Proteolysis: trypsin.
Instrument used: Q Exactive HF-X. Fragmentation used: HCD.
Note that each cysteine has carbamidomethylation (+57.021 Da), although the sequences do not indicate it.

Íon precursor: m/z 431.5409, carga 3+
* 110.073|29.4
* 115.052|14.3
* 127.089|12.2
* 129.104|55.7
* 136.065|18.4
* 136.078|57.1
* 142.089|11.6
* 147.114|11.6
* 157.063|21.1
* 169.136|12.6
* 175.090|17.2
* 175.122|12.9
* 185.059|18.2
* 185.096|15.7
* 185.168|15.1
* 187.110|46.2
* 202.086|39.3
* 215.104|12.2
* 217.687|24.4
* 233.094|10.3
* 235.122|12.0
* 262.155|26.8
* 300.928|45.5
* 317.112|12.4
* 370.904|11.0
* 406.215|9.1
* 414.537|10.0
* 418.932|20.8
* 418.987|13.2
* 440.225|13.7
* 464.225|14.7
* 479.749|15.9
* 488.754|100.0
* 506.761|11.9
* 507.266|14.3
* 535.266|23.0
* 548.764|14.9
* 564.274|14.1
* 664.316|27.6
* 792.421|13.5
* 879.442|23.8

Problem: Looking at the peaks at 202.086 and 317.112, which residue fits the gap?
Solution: gap=115.026; residue=aspartate (D); residue mass=115.027

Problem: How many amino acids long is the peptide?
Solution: It contains 11 residues.

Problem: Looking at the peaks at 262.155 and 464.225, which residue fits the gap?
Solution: Delta = 202.070; match: tryptophan (W) with oxidation (residue mass 202.074).

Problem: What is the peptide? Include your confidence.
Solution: SNDPSKEAW(+15.99)SR
Probability correct: 0.90

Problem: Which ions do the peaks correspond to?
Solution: 175.122 = y1+, 262.155 = y2+, 464.225 = y3+, 535.266 = y4+, 664.316 = y5+, 792.421 = y6+, 879.442 = y7+, 440.225 = y7++, 488.754 = y8++, 202.086 = b2+, 317.112 = b3+, 479.749 = y8-H2O++, 185.059 = b2-NH3+

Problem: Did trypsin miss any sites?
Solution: The enzyme failed to cut after K6, giving a count of 1.

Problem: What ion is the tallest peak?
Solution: The identity of the m/z 488.754 peak is y8++: the last 8 residues (PSKEAWSR), charge 2+.

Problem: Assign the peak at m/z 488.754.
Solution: m/z 488.754 is assigned as y8++, that is, the last 8 residues (PSKEAWSR), charge 2+.